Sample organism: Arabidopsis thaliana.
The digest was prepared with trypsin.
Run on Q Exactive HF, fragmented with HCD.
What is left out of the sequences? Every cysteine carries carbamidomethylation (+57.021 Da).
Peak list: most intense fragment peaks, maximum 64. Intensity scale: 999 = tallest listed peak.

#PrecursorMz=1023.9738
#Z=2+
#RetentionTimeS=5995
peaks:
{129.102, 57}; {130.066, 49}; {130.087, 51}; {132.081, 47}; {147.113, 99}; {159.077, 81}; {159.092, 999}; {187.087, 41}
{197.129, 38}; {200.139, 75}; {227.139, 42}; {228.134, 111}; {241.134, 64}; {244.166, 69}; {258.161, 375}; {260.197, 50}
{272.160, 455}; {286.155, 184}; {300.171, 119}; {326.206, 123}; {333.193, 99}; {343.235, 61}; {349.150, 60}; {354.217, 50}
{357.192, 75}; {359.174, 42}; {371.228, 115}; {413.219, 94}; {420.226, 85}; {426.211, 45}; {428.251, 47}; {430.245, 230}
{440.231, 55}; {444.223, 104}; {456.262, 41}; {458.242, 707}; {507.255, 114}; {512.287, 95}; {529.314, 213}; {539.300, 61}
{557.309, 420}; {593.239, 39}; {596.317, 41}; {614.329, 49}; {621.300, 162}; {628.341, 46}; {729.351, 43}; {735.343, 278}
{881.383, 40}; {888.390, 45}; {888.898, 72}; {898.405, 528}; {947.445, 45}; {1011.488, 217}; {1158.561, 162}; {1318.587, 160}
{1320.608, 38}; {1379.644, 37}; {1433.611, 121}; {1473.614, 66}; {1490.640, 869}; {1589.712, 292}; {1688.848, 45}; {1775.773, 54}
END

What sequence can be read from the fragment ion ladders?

The precursor ion (m/z 1023.9738, charge 2+) has a neutral mass of 2045.933 Da.

For the y series, read from the C-terminus and start from water plus a proton (19.018):
y1 147.113: +128.095 = K
y2 333.193: +186.080 = W
y3 420.226: +87.033 = S
y4 507.255: +87.029 = S
y5 621.300: +114.045 = N
y6 735.343: +114.043 = N
y7 898.405: +163.062 = Y
y8 1011.488: +113.083 = L/I
y9 1158.561: +147.073 = F
y10 1318.587: +160.026 = C(+57.02)
y11 1433.611: +115.024 = D
y12 1490.640: +57.029 = G
y13 1589.712: +99.072 = V
y14 1775.773: +186.061 = W
From: last y ion; to: whole peptide (MH+); difference: 271.17 = a gap, left open

Beginning at a proton (1.007), read the b ions from the N-terminus:
b2 159.077: +158.070 = possibly A + S, or G + T (order not shown)
b3 272.160: +113.083 = L/I
b4 458.242: +186.082 = W
b5 557.309: +99.067 = V
b6 614.329: +57.020 = G
b7 729.351: +115.022 = D

Sequence with mass gaps: <gap 158.070>LWVGDCFLYNNSSWK. Leu and Ile weigh the same, so both are written L.

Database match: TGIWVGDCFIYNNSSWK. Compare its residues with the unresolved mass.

Gap 158.070 -> TG (158.069)
The whole peptide comes to 2045.931 Da, against 2045.933 measured.

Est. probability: 99%
Interpreted peaks:
y1-H2O 129.10
y1-NH3 130.09
y1 147.11
b2 159.08
imm W 159.09
a3 244.17
int WV-CO 258.16
b3 272.16
int WV 286.16
int IW 300.17
y2 333.19
int GIW 357.19
y3 420.23
a4 430.25
b4-H2O 440.23
int GIWV 456.26
b4 458.24
y4 507.26
a5 529.31
b5-H2O 539.30
b5 557.31
b6-H2O 596.32
b6 614.33
y5 621.30
b7 729.35
y6 735.34
y7-NH3 881.38
y14(2+) 888.39
y14(2+) 13C 888.90
y7 898.41
y8 1011.49
y9 1158.56
y10 1318.59
y11 1433.61
y12-NH3 1473.61
y12 1490.64
y13 1589.71
y14 1775.77